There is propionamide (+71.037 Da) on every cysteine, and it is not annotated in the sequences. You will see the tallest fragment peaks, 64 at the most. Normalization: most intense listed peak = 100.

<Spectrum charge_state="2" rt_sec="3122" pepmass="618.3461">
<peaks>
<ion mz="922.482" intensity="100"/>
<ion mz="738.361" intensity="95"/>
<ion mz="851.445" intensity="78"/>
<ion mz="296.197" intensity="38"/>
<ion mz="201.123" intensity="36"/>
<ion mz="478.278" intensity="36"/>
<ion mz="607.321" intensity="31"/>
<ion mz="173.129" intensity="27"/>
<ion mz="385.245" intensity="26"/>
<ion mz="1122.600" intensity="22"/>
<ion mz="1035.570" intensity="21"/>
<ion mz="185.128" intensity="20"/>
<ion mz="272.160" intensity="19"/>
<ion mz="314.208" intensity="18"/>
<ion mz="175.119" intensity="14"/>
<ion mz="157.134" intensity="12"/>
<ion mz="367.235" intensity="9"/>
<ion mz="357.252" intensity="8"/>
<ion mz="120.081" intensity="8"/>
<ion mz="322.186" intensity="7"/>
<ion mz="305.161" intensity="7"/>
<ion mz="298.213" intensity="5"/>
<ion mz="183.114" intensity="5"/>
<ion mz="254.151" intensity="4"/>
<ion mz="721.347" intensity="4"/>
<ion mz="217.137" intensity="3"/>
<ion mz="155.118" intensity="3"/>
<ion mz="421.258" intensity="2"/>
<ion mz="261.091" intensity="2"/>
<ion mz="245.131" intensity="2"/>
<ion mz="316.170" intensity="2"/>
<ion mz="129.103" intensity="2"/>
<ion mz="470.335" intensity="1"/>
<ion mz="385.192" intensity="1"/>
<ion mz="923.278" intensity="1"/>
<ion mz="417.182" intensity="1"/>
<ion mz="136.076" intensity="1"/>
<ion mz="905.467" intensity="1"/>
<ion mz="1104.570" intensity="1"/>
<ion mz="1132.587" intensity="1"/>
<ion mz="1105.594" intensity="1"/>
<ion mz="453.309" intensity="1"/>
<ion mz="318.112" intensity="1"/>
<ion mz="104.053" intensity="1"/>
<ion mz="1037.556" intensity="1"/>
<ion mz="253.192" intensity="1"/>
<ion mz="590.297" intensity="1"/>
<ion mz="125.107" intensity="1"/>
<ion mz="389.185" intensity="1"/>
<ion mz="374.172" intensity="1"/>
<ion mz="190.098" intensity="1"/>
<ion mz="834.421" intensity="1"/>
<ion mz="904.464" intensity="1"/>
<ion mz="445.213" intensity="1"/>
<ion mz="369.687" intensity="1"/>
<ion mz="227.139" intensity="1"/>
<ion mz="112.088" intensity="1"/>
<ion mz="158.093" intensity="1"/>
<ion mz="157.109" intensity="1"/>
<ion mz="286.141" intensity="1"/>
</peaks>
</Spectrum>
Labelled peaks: 175.119: y1 | 322.186: y2 | 421.258: y3 | 478.278: y4 | 607.321: y5 | 738.361: y6 | 369.687: y6++ | 851.445: y7 | 922.482: y8 | 1035.570: y9 | 1122.600: y10 | 201.123: b2 | 314.208: b3 | 385.245: b4 | 157.109: y1-H2O | 158.093: y1-NH3 | 305.161: y2-NH3 | 590.297: y5-NH3 | 834.421: y7-NH3 | 904.464: y8-H2O | 183.114: b2-H2O | 296.197: b3-H2O | 367.235: b4-H2O | 173.129: a2 | 357.252: a4 | 157.134: IA-CO internal | 185.128: IA internal | 217.137: IM-CO internal | 245.131: IM internal | 254.151: SIA-H2O internal | 261.091: ME internal | 272.160: SIA internal | 286.141: EGV internal | 298.213: IAI internal | 316.170: AIM internal | 318.112: MEG internal | 374.172: IME internal | 417.182: MEGV internal | 445.213: AIME internal | 104.053: immonium M | 112.088: immonium R-NH3 | 120.081: immonium F | 905.467: y8-H2O isotope
Interpretation: LSIAIMEGVFR
Certainty: confident, 99%
Lower-ranked matches: none in contention
Modified residues: none | Theoretical neutral mass: 1234.6744 Da | Error: +2.6 ppm | Share of listed intensity explained: 96%

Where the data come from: The proteins were cleaved with trypsin. Acquisition was done on Q Exactive.